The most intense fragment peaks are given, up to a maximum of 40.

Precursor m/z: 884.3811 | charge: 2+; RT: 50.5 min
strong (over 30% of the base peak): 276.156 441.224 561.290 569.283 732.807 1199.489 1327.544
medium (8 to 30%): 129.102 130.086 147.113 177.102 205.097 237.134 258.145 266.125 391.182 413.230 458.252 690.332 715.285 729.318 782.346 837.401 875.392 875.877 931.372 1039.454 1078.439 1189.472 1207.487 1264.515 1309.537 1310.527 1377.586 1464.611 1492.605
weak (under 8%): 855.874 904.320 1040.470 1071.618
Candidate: GFVHQC[Carbamidomethyl]SDFEGLDEK
Match confidence: 99%
Modifications: carbamidomethylation on C6 | Share of listed intensity explained: 96% | Backbone bonds with an ion: 13 of 14 | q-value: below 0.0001 | Protein match: Tyrosine--tRNA ligase (tyrS, A0ABX6EF44) | Order not fixed by the main ion series: S7-D8
Identified fragments:
147.11  y1
276.16  y2
391.18  y3
561.29  y5
690.33  y6
837.40  y7
1039.45  y9
1199.49  y10
1327.54  y11
1464.61  y12
732.81  y12(2+)
782.35  y13(2+)
855.87  y14(2+)
205.10  b2
441.22  b4
569.28  b5
729.32  b6
931.37  b8
1078.44  b9
1207.49  b10
1264.52  b11
1377.59  b12
1492.61  b13
129.10  y1-H2O
130.09  y1-NH3
258.15  y2-H2O
1309.54  y11-H2O
1310.53  y11-NH3
1189.47  b10-H2O
177.10  a2
413.23  a4
875.39  parent-H2O(2+)
875.88  parent-NH3(2+)
237.13  internal VH
266.13  internal HQ

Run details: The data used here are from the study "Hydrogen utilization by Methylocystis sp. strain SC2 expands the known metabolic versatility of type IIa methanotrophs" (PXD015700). Source species: Methylocystis hydrogenophila. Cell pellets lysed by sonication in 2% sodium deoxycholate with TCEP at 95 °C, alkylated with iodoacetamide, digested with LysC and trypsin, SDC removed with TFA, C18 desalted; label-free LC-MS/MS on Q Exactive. Sample conditions: strain: SC2; material: cells. Cleaved with trypsin. Spectrometer: Q Exactive.